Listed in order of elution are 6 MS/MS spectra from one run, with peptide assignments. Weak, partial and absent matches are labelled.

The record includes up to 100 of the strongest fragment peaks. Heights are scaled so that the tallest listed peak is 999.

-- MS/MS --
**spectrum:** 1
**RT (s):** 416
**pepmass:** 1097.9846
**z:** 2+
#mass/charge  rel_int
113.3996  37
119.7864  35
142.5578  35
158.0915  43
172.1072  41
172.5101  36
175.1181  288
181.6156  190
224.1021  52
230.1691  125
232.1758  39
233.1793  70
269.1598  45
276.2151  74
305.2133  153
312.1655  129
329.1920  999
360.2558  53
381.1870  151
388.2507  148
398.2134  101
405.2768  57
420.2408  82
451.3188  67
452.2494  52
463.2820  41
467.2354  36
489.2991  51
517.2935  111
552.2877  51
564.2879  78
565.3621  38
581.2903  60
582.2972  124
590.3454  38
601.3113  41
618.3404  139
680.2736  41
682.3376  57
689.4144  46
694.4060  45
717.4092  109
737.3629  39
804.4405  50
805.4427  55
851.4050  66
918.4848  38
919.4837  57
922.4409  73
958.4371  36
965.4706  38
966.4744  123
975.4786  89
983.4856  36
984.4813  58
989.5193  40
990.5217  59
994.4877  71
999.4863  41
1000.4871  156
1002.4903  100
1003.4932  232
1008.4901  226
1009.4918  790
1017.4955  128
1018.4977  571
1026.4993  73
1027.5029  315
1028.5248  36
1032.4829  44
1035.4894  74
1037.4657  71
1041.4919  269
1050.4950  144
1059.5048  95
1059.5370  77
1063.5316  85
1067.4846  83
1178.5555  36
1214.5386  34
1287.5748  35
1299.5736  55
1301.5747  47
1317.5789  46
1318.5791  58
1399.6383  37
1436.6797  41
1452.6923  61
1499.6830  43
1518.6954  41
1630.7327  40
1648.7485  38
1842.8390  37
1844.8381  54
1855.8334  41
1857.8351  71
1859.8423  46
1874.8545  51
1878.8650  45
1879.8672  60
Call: [+304.2071]-M[+15.9949]ETVSNASSSSNPSS[+79.9663]PGR 0.90
Calculated mass: 2193.9534 Da
Share of listed intensity explained: 26%
Interpreted peaks: 175.1181 (y1), 329.1920 (y3), 680.2736 (y6), 452.2494 (b1), 581.2903 (b2), 682.3376 (b3), 158.0915 (y1-NH3), 312.1655 (y3-NH3), 398.2134 (y4-H3PO4), 582.2972 (y6-H3PO4), 517.2935 (b2-CH4SO), 618.3404 (b3-CH4SO), 717.4092 (b4-CH4SO), 804.4405 (b5-CH4SO), 918.4848 (b6-CH4SO), 989.5193 (b7-CH4SO), 305.2133 (intact tag)

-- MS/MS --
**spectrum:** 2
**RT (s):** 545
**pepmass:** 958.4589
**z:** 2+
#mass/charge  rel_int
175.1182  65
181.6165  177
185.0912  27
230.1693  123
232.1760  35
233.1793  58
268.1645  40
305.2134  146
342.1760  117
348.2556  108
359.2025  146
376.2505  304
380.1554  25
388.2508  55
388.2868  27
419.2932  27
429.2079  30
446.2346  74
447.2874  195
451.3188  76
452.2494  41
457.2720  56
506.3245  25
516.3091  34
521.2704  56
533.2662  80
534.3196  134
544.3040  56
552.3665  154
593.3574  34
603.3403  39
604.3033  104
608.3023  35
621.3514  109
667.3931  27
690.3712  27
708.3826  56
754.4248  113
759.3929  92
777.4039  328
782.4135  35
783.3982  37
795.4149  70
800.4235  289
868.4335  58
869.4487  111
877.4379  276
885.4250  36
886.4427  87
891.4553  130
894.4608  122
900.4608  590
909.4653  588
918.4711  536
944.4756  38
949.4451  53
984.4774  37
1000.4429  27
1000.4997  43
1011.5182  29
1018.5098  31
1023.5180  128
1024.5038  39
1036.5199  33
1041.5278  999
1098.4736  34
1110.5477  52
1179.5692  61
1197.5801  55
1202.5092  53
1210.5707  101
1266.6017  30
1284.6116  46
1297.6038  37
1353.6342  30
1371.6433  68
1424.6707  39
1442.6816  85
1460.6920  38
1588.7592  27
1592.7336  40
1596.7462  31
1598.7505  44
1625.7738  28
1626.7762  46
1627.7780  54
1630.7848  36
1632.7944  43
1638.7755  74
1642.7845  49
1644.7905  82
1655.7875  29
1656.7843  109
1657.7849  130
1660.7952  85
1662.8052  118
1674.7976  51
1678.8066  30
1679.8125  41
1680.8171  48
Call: [+304.2071]-AASSSS[+79.9663]PGSPVASSPSR 0.99
Calculated mass: 1914.9009 Da
Share of listed intensity explained: 51%
Interpreted peaks: 175.1182 (y1), 359.2025 (y3), 446.2346 (y4), 533.2662 (y5), 604.3033 (y6), 800.4235 (y8), 944.4756 (y10), 1041.5278 (y11), 521.2704 (y11^2), 376.2505 (b1), 447.2874 (b2), 534.3196 (b3), 621.3514 (b4), 708.3826 (b5), 342.1760 (y3-NH3), 429.2079 (y4-NH3), 782.4135 (y8-H2O), 783.3982 (y8-NH3), 869.4487 (y9-H2O), 1023.5180 (y11-H2O), 1024.5038 (y11-NH3), 1110.5477 (y12-H3PO4), 1197.5801 (y13-H3PO4), 1284.6116 (y14-H3PO4), 1371.6433 (y15-H3PO4), 1442.6816 (y16-H3PO4), 516.3091 (b3-H2O), 603.3403 (b4-H2O), 690.3712 (b5-H2O), 777.4039 (b6-H3PO4), 1018.5098 (b9-H3PO4), 1098.4736 (b9-H2O), 348.2556 (a1), 419.2932 (a2), 506.3245 (a3), 593.3574 (a4), 909.4653 (parent-H3PO4^2), 949.4451 (parent-H2O^2), 185.0912 (internal SP), 268.1645 (internal PVA), 305.2134 (intact tag)

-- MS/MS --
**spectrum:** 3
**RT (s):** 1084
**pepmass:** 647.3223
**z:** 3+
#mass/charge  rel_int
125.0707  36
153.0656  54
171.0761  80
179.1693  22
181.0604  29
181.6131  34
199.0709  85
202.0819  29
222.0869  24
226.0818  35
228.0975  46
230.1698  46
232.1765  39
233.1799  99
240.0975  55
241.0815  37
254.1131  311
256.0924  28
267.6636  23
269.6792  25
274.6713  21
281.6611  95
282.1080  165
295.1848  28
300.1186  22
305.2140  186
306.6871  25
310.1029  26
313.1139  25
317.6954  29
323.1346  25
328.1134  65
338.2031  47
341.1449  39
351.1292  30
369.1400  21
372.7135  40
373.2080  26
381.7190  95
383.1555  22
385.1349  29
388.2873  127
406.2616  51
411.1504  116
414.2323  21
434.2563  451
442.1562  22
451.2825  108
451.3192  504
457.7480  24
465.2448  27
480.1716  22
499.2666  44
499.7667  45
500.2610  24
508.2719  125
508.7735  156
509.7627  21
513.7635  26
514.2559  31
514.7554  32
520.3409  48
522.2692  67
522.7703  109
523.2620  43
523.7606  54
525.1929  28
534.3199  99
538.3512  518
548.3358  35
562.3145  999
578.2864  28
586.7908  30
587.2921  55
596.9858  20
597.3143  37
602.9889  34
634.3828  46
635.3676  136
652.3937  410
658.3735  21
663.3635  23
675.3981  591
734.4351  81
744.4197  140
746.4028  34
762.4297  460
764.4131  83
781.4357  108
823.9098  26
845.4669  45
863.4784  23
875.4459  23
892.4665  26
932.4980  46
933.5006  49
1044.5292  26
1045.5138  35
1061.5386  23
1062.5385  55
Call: [+304.2071]-EQLSTS[+79.9663]EENSK[+304.2071] 0.95
Calculated mass: 1938.9433 Da
Share of listed intensity explained: 59%
Interpreted peaks: 451.3192 (y1), 538.3512 (y2), 269.6792 (y2^2), 652.3937 (y3), 781.4357 (y4), 434.2563 (b1), 562.3145 (b2), 675.3981 (b3), 762.4297 (b4), 863.4784 (b5), 520.3409 (y2-H2O), 634.3828 (y3-H2O), 635.3676 (y3-NH3), 317.6954 (y3-H2O^2), 764.4131 (y4-NH3), 892.4665 (y5-H2O), 658.3735 (b3-NH3), 744.4197 (b4-H2O), 845.4669 (b5-H2O), 932.4980 (b6-H3PO4), 1061.5386 (b7-H3PO4), 406.2616 (a1), 534.3199 (a2), 734.4351 (a4), 202.0819 (internal NS), 305.2140 (intact tag), 933.5006 (b6-H3PO4+i)

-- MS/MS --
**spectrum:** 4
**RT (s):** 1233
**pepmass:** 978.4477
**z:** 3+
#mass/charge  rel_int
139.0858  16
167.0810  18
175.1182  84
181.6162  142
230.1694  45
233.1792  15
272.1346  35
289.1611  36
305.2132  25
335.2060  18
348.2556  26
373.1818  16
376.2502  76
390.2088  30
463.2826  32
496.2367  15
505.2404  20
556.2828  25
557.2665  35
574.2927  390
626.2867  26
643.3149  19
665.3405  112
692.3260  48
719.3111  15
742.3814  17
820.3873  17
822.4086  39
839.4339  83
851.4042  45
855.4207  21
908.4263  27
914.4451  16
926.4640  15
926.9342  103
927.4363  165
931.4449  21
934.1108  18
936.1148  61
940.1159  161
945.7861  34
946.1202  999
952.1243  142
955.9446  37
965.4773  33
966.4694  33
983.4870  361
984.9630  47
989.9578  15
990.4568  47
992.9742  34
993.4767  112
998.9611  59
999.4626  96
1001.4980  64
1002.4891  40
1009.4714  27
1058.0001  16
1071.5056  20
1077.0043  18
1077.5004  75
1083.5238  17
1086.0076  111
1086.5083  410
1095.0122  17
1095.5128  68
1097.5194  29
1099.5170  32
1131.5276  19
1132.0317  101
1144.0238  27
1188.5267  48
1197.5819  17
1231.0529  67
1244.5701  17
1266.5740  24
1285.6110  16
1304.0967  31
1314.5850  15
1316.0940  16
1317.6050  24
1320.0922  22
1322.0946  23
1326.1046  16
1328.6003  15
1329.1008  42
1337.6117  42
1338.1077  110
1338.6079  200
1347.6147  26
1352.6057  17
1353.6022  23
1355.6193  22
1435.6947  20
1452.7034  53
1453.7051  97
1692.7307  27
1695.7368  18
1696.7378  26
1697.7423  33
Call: [+304.2071]-ASSDGEGTMSRPASVDGSPVS[+79.9663]PSTNR 0.98
Calculated mass: 2932.3194 Da
Share of listed intensity explained: 36%
Interpreted peaks: 175.1182 (y1), 289.1611 (y2), 390.2088 (y3), 574.2927 (y5), 376.2502 (b1), 463.2826 (b2), 665.3405 (b4), 851.4042 (b6), 908.4263 (b7), 1009.4714 (b8), 692.3260 (b11^2), 926.9342 (b16^2), 998.9611 (b18^2), 272.1346 (y2-NH3), 373.1818 (y3-NH3), 556.2828 (y5-H2O), 557.2665 (y5-NH3), 643.3149 (y6-H3PO4), 742.3814 (y7-H3PO4), 839.4339 (y8-H3PO4), 926.4640 (y9-H3PO4), 983.4870 (y10-H3PO4), 1197.5819 (y12-H3PO4), 1452.7034 (y15-H3PO4), 992.9742 (y20-H3PO4^2), 1086.0076 (y22-H3PO4^2), 989.9578 (b18-H2O^2), 990.4568 (b18-NH3^2), 1131.5276 (b21-H3PO4^2), 348.2556 (a1), 945.7861 (parent-H3PO4^3), 305.2132 (intact tag), 927.4363 (b16^2+i), 999.4626 (b18^2+i)

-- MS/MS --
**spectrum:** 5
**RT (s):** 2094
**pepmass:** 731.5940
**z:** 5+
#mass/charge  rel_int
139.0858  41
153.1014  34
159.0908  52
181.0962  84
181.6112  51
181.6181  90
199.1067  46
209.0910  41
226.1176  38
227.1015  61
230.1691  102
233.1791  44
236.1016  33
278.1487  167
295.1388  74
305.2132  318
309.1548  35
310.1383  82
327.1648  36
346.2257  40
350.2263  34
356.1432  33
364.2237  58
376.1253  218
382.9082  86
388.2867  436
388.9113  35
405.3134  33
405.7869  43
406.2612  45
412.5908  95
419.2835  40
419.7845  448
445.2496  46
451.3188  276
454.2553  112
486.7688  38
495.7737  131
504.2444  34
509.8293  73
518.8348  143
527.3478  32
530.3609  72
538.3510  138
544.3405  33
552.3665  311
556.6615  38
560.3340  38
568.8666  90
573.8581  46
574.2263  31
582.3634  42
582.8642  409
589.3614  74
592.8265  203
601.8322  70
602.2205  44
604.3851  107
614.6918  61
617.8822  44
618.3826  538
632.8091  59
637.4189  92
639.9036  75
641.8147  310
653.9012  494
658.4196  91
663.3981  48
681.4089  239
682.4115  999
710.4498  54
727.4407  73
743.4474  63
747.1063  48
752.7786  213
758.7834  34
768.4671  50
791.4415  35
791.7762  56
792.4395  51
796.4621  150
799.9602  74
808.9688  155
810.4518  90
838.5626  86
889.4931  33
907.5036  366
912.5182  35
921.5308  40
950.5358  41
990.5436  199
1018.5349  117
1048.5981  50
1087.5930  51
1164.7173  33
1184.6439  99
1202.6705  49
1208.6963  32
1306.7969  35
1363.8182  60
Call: [+304.2071]-TK[+304.2071]PTQAAGPSS[+79.9663]PQK[+304.2071]PPT[+79.9663]PEETK[+304.2071] 0.85; or [+304.2071]-TK[+304.2071]PTQAAGPS[+79.9663]SPQK[+304.2071]PPT[+79.9663]PEETK[+304.2071] 0.15
The fragments leave the site open.
Calculated mass: 3652.9261 Da
Share of listed intensity explained: 66%
Interpreted peaks (top candidate): 451.3188 (y1), 552.3665 (y2), 681.4089 (y3), 810.4518 (y4), 907.5036 (y5), 454.2553 (y5^2), 641.8147 (y8^2), 406.2612 (b1), 838.5626 (b2), 419.7845 (b2^2), 518.8348 (b4^2), 1164.7173 (b5), 582.8642 (b5^2), 618.3826 (b6^2), 1306.7969 (b7), 653.9012 (b7^2), 1363.8182 (b8), 682.4115 (b8^2), 791.4415 (b14^3), 663.3981 (y3-H2O), 792.4395 (y4-H2O), 889.4931 (y5-H2O), 445.2496 (y5-H2O^2), 990.5436 (y6-H3PO4), 495.7737 (y6-H3PO4^2), 1087.5930 (y7-H3PO4), 1184.6439 (y8-H3PO4), 592.8265 (y8-H3PO4^2), 632.8091 (y8-H2O^2), 509.8293 (b4-H2O^2), 573.8581 (b5-H2O^2), 808.9688 (b11-H3PO4^2), 181.0962 (internal PT-H2O), 199.1067 (internal PT), 209.0910 (internal PE-H2O), 226.1176 (internal PQ), 227.1015 (internal PE), 309.1548 (internal PTQ-H2O), 327.1648 (internal PTQ), 356.1432 (internal PEE), 376.1253 (internal PPT[+79.9663]), 530.3609 (internal K[+304.2071]P), 602.2205 (internal PPT[+79.9663]PE), 658.4196 (internal PQK[+304.2071]), 305.2132 (intact tag), 791.7762 (b14^3+i)

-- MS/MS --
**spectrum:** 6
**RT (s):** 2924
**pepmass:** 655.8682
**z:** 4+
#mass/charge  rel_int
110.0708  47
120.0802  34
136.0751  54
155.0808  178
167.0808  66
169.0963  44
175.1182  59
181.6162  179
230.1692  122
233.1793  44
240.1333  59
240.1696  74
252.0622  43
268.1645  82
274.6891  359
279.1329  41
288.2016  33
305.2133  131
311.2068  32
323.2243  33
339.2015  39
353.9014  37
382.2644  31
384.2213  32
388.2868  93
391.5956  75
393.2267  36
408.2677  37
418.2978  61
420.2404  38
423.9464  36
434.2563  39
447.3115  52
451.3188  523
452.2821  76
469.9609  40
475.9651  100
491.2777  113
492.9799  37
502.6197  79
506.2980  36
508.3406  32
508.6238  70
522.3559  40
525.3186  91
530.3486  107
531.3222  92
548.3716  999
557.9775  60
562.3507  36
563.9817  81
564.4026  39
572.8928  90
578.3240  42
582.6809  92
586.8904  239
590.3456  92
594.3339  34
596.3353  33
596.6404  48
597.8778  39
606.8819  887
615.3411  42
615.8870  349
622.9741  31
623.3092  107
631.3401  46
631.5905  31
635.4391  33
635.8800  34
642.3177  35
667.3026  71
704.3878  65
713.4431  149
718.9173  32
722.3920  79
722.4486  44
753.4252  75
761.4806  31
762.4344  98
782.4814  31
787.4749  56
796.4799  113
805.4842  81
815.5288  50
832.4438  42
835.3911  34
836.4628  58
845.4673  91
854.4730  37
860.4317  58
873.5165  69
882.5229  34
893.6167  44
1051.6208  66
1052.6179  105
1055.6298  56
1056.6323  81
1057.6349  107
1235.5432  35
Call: [+304.2071]-K[+304.2071]RPS[+79.9663]LPS[+79.9663]SPSPGLPK[+304.2071] 0.45; or [+304.2071]-K[+304.2071]RPS[+79.9663]LPSS[+79.9663]PSPGLPK[+304.2071] 0.30; or [+304.2071]-K[+304.2071]RPS[+79.9663]LPSSPS[+79.9663]PGLPK[+304.2071] 0.20
The fragments leave the site open.
Interpreted peaks (top candidate): 451.3188 (y1), 548.3716 (y2), 274.6891 (y2^2), 815.5288 (y5), 408.2677 (y5^2), 893.6167 (b2), 447.3115 (b2^2), 635.8800 (b5^2), 530.3486 (b4-H3PO4^2), 586.8904 (b5-H3PO4^2), 718.9173 (b7-H3PO4^2), 762.4344 (b8-H3PO4^2), 854.4730 (b10-H3PO4^2), 268.1645 (internal PGL), 305.2133 (intact tag)

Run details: Sample origin: Homo sapiens. The study asks how inhibition of Aurora kinase B with barasertib changes protein phosphorylation in wild-type and Cdh1 mutant RPE1 cells. Conditions were multiplexed with TMT16 labelling, and phosphopeptides were enriched and analysed; both runs hold the pooled labelled mix. The sample: strain: RPE1; material: cells; tmt mix: wild type and Cdh1 mutant, barasertib and untreated. Enzymatic digestion was performed using trypsin. Acquisition: HCD on Orbitrap Eclipse.